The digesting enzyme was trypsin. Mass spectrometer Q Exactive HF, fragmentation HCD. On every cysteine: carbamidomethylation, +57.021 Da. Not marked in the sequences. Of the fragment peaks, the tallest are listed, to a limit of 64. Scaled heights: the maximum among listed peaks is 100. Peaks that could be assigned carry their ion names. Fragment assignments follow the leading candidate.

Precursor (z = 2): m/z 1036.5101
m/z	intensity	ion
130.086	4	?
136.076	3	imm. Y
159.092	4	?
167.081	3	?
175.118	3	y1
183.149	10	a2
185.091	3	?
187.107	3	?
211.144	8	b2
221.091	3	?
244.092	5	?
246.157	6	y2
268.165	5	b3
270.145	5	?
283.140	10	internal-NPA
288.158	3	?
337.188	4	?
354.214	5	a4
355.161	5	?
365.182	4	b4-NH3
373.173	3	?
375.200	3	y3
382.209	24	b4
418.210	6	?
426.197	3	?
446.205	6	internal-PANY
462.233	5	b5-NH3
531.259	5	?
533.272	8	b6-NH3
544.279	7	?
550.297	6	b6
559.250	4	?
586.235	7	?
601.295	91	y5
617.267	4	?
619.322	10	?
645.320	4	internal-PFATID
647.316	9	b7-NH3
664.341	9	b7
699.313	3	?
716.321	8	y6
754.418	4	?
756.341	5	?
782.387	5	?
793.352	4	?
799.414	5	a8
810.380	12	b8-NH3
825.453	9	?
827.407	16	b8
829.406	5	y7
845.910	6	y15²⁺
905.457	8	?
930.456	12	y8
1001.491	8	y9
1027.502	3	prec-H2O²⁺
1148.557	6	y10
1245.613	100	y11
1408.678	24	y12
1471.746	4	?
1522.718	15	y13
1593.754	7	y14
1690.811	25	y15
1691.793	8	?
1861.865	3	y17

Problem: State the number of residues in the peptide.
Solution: 19 residues long.

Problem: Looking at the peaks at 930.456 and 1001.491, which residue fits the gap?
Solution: The observed gap, 71.035, agrees with the residue mass of alanine (A), 71.037.

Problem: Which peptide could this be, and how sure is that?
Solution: PLGNPANYPFATIDPEEAR
Confidence in the match: very strong

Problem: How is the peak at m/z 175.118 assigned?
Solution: m/z 175.118 is identified as y1, representing the last residue (R), charge 1+.

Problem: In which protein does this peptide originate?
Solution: Obg-like ATPase 1 (OLA1, P38219), residues 44 to 62.

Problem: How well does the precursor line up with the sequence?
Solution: Calculated m/z 1036.5078 implies an error of +2.2 ppm.

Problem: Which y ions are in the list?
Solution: y1, y2, y3, y5, y6, y7, y8, y9, y10, y11, y12, y13, y14, y15 and y17.